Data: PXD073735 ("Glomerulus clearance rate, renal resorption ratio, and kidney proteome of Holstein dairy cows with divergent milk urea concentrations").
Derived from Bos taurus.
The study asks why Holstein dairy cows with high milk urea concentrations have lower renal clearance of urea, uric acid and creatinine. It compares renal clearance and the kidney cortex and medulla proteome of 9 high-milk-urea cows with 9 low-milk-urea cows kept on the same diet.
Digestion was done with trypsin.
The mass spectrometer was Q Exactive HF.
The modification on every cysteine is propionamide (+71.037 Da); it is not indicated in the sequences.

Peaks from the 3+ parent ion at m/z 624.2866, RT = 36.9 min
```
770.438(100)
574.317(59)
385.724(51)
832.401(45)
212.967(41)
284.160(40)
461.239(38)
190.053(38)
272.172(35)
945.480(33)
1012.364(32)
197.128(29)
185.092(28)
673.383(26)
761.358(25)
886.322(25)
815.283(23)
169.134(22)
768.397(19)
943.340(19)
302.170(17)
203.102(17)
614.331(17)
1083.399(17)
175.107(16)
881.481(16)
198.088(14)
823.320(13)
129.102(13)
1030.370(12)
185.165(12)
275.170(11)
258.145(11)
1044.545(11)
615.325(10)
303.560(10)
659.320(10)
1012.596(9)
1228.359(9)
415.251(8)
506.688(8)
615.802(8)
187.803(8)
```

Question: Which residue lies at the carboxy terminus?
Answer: That is lysine (K).

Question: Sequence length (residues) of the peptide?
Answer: A total of 17 residues.

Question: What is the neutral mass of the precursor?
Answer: 1869.838 Da. Working: subtract the proton mass 1.00728 from the m/z, then multiply by 3.

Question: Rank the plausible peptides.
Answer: [+42.0106]-M[+15.9949]EEHTEAGSAPVLGEQK
Confidence: 0.99
Also possible: none in contention

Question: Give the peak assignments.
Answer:
* 275.170 = y2
* 461.239 = y4
* 574.317 = y5
* 673.383 = y6
* 770.438 = y7
* 385.724 = y7++
* 190.053 = b1
* 815.283 = b6
* 886.322 = b7
* 943.340 = b8
* 1030.370 = b9
* 129.102 = y1-H2O
* 258.145 = y2-NH3
* 832.401 = y16-H2O++
* 1012.364 = b9-H2O
* 506.688 = b9-H2O++
* 1083.399 = b10-H2O
* 169.134 = internal PV-CO
* 197.128 = internal PV
Likely co-fragmented peptide: TTVLAM[+15.9949]DQVPR [z=2] - b2 203.102, y2 272.172, b3 302.170, b4 415.251, y6 761.358, y8 945.480, y9 1044.545